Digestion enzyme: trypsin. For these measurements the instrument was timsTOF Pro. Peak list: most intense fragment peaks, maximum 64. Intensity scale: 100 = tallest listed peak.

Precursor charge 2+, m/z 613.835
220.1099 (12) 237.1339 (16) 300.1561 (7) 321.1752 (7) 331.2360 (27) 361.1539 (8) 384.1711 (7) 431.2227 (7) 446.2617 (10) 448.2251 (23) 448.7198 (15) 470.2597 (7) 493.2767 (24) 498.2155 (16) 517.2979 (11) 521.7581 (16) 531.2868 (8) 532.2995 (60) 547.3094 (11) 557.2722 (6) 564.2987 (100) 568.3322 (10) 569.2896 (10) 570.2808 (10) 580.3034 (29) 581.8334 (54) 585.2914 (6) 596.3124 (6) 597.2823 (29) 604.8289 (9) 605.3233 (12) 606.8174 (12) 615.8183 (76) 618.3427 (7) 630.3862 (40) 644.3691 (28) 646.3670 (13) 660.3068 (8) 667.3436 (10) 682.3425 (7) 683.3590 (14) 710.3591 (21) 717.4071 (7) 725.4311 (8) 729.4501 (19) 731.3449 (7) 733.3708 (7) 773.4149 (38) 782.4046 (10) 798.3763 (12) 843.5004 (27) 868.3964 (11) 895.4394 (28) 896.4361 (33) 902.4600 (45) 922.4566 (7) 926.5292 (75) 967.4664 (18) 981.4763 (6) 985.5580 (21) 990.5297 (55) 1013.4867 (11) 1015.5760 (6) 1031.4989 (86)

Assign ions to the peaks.
y_3 331.2360, y_4 446.2617, y_5 517.2979, y_6 630.3862, y_7 729.4501, y_8 843.5004, y_9 990.5297, y_10 2+ 564.2987, b_2 237.1339, b_3 384.1711, b_4 498.2155, b_5 597.2823, b_6 710.3591, b_8 896.4361, b_8 2+ 448.7198, b_9 967.4664, y_9-CH4SO 926.5292, y_10-CH4SO 2+ 532.2995, b_6-CH4SO 646.3670, b_7-CH4SO 717.4071, a_5 569.2896, precursor-CH4SO 2+ 581.8334, precursor-H2O 2+ 604.8289, precursor-NH3 2+ 605.3233, int. LAD 300.1561, int. M(ox)NV 361.1539

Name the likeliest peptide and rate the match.
VHM(ox)NVLADALK - 99%

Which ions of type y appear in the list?
y3, y4, y5, y6, y7, y8, y9 and y10.

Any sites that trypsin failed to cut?
The peptide contains none.